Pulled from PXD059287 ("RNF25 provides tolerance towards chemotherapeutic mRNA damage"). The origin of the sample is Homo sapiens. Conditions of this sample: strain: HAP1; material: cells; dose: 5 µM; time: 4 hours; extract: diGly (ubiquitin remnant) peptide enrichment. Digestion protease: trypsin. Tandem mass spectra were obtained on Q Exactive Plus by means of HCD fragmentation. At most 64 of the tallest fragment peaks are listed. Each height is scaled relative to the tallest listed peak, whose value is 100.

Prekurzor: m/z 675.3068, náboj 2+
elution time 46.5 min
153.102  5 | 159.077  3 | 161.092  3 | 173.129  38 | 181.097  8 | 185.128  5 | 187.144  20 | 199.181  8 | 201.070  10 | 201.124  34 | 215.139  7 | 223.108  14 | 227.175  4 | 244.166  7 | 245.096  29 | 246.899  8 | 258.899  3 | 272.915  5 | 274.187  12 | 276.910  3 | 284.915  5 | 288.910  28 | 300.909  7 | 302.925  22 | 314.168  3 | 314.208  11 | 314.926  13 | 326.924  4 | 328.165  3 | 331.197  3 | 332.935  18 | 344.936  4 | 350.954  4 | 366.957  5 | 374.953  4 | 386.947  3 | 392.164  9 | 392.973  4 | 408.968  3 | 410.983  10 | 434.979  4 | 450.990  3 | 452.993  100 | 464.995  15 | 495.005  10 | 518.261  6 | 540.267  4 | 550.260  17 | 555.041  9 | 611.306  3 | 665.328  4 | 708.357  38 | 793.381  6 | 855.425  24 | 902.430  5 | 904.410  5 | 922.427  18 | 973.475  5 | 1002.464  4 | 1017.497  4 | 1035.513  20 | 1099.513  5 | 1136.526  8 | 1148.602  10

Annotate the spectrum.
708.357 = y6+, 855.425 = y7+, 1035.513 = y9-CH4SO+, 550.260 = y9++, 223.108 = a2+, 518.261 = y9-CH4SO++, 1099.513 = y9+, 185.128 = y1+, 1002.464 = y8+, 540.267 = y4+, 314.168 = y2+, 611.306 = y5+

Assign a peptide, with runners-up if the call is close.
  SYPM[Oxidation]FPAPEER[Label:13C(6)15N(4)] - almost certain, 99%

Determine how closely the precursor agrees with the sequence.
The calculated value is m/z 675.3071, and the resulting error is -0.5 ppm.